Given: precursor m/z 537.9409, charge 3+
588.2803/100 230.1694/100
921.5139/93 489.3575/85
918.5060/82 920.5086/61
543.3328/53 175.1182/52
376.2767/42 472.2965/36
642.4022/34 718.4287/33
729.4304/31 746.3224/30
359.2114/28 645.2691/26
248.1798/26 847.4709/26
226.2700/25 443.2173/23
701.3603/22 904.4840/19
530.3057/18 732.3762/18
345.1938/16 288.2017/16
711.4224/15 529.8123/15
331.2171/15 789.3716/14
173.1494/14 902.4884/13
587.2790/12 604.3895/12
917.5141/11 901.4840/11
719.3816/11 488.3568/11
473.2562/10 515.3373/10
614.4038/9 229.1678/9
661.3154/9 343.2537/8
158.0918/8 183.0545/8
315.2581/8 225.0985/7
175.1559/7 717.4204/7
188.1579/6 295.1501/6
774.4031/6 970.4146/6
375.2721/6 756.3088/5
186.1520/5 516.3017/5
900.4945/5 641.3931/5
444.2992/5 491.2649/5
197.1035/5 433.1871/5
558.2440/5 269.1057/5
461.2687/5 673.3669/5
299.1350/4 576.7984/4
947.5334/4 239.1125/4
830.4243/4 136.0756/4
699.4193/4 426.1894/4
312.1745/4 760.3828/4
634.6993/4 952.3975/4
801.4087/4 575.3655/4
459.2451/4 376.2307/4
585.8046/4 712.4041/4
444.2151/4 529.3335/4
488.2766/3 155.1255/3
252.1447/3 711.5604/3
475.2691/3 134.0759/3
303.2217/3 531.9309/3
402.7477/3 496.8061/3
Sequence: [TMT6plex]-LEAVSHTSDMHR, near certain, 99%
Matched intensity: 31% | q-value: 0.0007 | Protein: Adenylyl cyclase-associated protein 1 (CAP1, Q01518) | Protein positions: 18-29 | Taxon: Homo sapiens | Measured neutral mass: 1610.801 Da
Ion assignments: 230.1694 cleaved tag; 543.3328 b3; 175.1182 y1; 472.2965 b2; 642.4022 b4; 729.4304 b5; 746.3224 y6; 645.2691 y5; 443.2173 y3; 711.4224 b5-H2O; 515.3373 a3; 614.4038 a4; 343.2537 b1; 158.0918 y1-NH3; 315.2581 a1; 295.1501 y2-NH3; 970.4146 y8; 444.2992 a2; 433.1871 y7-H2O++; 558.2440 y4; 426.1894 y3-NH3; 312.1745 y2; 952.3975 y8-H2O; 475.2691 b7-H2O++

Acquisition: Sampled organism(s): Homo sapiens. Enzyme used for proteolysis: trypsin. Instrument and fragmentation method: Orbitrap Fusion, HCD.